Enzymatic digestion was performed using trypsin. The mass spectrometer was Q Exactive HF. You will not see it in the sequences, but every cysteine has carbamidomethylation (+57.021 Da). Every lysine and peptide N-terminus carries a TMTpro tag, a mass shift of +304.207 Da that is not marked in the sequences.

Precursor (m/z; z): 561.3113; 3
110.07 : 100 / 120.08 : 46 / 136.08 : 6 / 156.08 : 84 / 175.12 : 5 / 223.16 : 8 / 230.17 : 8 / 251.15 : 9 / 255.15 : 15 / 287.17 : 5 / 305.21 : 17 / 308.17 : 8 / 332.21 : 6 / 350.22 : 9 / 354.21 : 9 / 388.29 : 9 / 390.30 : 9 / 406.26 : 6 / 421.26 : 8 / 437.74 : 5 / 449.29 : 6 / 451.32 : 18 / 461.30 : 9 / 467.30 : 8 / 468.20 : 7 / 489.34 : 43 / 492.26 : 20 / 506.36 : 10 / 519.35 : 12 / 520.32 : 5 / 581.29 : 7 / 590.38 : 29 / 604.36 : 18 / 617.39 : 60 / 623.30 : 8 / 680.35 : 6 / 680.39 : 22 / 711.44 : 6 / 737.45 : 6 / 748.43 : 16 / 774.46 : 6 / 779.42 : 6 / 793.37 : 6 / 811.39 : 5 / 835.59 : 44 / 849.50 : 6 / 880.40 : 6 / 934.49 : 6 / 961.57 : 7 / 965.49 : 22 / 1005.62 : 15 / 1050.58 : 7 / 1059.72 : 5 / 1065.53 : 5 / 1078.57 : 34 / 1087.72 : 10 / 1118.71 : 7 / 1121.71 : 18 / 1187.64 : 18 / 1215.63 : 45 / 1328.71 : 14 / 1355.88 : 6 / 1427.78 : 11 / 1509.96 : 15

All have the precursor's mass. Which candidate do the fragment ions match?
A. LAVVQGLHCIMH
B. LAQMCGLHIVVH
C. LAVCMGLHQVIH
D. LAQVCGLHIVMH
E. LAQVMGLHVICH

B fits best. The number of matched b and y ions is 2 for A, 16 for B, 4 for C, 4 for D and 4 for E.

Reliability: 0.99
Matched peaks:
- immonium H, 110.07
- y1, 156.08
- LH-CO internal, 223.16
- LH internal, 251.15
- y2, 255.15
- tag ion, 305.21
- GLH internal, 308.17
- HIV internal, 350.22
- y3, 354.21
- a1, 390.30
- GLHI internal, 421.26
- y4-H2O, 449.29
- y4, 467.30
- CGLH internal, 468.20
- b2, 489.34
- y5, 604.36
- b3, 617.39
- b4, 748.43
- y7, 774.46
- y8, 934.49
- b6, 965.49
- a7, 1050.58
- y9, 1065.53
- b7, 1078.57
- a8, 1187.64
- b8, 1215.63
- b9, 1328.71
- b10, 1427.78